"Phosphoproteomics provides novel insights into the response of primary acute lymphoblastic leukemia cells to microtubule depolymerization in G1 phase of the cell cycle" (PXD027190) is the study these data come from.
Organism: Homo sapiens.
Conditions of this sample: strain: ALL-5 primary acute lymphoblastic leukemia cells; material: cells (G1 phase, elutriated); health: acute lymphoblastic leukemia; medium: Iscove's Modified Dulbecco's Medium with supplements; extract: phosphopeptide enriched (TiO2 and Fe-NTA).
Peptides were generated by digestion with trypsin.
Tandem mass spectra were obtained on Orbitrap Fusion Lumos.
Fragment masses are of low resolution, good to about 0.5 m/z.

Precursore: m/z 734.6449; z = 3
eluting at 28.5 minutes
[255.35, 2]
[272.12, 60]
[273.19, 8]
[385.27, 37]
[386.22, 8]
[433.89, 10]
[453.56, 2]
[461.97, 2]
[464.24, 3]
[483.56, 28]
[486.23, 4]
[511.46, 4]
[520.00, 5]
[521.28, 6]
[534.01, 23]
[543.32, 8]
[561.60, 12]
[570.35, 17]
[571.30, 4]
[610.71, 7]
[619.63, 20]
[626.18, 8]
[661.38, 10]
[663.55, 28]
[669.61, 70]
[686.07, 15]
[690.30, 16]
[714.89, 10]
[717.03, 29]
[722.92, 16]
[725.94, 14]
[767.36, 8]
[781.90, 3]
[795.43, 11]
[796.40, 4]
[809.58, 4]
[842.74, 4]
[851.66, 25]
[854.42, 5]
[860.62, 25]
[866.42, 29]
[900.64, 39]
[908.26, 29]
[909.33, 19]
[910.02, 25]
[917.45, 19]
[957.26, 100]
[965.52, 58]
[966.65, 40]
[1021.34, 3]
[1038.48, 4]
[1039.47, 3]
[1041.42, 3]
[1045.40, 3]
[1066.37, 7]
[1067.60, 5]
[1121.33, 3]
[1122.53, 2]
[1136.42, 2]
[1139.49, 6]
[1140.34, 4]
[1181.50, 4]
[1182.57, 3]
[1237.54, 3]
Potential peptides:
  [TMT6plex]-SFSEDAVTDS[Phospho]SGS[Phospho]GTLPR, probability 0.80
  [TMT6plex]-SFSEDAVTDSS[Phospho]GS[Phospho]GTLPR, probability 0.10
  [TMT6plex]-SFSEDAVTDS[Phospho]S[Phospho]GSGTLPR, probability 0.05
From protein: Inverted formin-2 (INF2, Q27J81)
Species: Homo sapiens
Precursor neutral mass: 2200.913 Da
Peak assignments, assuming the first:
  957.26 b16-H2O++
  669.61 b11-H3PO4++
  272.12 y2+
  965.52 b7+
  966.65 b7+ iso1
  900.64 b15-H2O++
  385.27 y3+
  866.42 b6+
  860.62 b15-H3PO4++
  534.01 b8++
  619.63 y11++ or y12-H3PO4++
  570.35 y11-H3PO4++
  795.43 b5+
  433.89 b6++
  543.32 y5+
  386.22 y3+ iso1
  767.36 y7+
  1066.37 b8+
  1139.49 y11-H3PO4+
  520.00 y10-H3PO4++
  854.42 y8+
  1140.34 y11-H3PO4+ iso1
  1181.50 b9+
  796.40 b5+ iso1
  486.23 y4+
  511.46 y9++
  1021.34 y9+
  1237.54 y11+
  1182.57 b9+ iso1
  464.24 b2+
  1136.42 y10+